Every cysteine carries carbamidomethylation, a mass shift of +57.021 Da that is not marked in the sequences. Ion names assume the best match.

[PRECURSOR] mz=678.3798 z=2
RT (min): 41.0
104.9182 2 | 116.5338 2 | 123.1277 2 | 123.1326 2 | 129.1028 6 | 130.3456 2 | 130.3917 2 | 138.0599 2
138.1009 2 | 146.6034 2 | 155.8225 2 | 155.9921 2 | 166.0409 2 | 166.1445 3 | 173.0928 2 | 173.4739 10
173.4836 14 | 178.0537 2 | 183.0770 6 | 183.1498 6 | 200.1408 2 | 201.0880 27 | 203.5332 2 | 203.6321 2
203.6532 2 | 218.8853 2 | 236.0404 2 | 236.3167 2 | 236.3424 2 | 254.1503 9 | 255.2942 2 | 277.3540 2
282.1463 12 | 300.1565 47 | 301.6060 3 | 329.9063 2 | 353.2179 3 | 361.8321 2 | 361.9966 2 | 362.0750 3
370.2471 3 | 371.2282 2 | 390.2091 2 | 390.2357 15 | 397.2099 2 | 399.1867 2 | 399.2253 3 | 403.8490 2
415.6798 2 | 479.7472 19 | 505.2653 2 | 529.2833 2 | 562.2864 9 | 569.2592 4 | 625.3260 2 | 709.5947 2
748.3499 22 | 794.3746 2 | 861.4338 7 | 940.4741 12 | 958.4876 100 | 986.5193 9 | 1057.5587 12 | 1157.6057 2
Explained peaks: 986.52 = y9, 1057.56 = y10, 529.28 = y10 2+, 200.14 = b2, 370.25 = b4, 129.10 = y1-H2O, 353.22 = b4-NH3
Proposed peptide: KAVAPAEEVVNTK, probable
Modifications: none
Molecular formula: C59H102N16O20
Theoretical neutral mass: 1354.7456 Da
Share of listed intensity explained: 9%
Backbone bonds with an ion: 3 of 12
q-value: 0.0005
From protein: RNA polymerase sigma factor SigA (rpoD, Q72B50)
Protein positions: 504-516
Species: Nitratidesulfovibrio vulgaris
Observed mass: 1354.745 Da
Stretches of unproven order: K1-A2, P5-K13

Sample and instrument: The sample was prepared from Nitratidesulfovibrio vulgaris str. Hildenborough. Conditions of this sample: strain: Hildenborough DSM 644; material: whole cell pellet; treatment: no sulfamethoxazole; dose: 0 µM; medium: hydrogen, acetate, sulfate; time: day 31, late stationary phase; extract: tryptic digest of crude extract. Proteolysis was carried out with trypsin. Spectra from Orbitrap Fusion, fragmentation method HCD.